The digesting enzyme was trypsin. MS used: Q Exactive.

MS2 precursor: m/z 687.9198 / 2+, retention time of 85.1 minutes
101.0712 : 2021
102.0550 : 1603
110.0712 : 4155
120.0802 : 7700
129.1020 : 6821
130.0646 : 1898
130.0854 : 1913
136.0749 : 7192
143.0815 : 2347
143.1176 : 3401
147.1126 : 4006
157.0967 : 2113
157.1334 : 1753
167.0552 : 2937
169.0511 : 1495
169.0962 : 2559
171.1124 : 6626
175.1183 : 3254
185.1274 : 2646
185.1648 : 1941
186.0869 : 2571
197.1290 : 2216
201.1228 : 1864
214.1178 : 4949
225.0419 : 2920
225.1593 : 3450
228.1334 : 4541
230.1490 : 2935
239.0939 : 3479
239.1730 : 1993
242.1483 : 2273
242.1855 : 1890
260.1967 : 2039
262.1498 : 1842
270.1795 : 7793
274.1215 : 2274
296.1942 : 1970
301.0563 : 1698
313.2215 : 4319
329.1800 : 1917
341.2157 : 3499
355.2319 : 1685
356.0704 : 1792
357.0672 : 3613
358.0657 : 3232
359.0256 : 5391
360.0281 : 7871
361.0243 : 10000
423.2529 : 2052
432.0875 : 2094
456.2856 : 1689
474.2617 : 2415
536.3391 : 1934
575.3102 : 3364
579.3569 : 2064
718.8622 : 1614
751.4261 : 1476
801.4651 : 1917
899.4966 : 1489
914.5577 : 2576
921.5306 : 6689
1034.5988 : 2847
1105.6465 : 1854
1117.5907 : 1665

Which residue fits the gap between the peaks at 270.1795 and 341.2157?
Peak-to-peak difference 71.0362; matches alanine (A), residue mass 71.0371.

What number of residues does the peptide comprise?
It has 13 residues.

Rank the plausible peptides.
LGVALGLTNLYLK
Estimated confidence: 99%

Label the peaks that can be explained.
147.1126: y1, 260.1967: y2, 423.2529: y3, 536.3391: y4, 751.4261: y6, 921.5306: y8, 1034.5988: y9, 1105.6465: y10, 171.1124: b2, 270.1795: b3, 341.2157: b4, 129.1020: y1-H2O, 130.0854: y1-NH3, 143.1176: a2, 242.1855: a3, 313.2215: a4, 228.1334: internal GVA, 242.1483: internal ALG, 329.1800: internal LTN, 355.2319: internal ALGL, 136.0749: immonium Y

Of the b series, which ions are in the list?
b2, b3 and b4.

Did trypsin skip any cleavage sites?
It has none.

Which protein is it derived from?
Putative transcriptional regulator, AsnC family (NITMOv2_3512, A0A0K2GGE6), residues 21 to 33.